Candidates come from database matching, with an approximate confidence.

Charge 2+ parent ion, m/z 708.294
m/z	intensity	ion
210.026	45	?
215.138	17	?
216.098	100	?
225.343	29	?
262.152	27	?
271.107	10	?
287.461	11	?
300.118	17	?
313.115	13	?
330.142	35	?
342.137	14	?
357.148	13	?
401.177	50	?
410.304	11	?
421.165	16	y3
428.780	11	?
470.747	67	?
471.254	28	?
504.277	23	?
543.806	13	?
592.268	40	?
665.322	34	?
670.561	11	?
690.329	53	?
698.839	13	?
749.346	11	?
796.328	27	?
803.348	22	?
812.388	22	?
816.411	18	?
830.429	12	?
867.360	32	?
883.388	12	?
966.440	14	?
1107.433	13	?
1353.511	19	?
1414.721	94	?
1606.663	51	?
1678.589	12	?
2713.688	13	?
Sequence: SLESSGM[+15.9949]WTWES
Chance of being right: 0.55
Alternatives: something unlisted (0.45)
Neutral mass: 1414.573 Da

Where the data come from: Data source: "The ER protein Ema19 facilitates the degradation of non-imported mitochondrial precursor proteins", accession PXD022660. The study covers Chlamydomonas reinhardtii and Saccharomyces cerevisiae. Recorded for this sample: material: cell lysate; medium: full medium with 2% glucose; extract: GFP-Trap co-immunoprecipitation, on-bead tryptic digest. Cleavage enzyme: trypsin. The data come from Q Exactive HF. Fragment m/z values are singly charged equivalents where a charge could be assigned, and as recorded otherwise.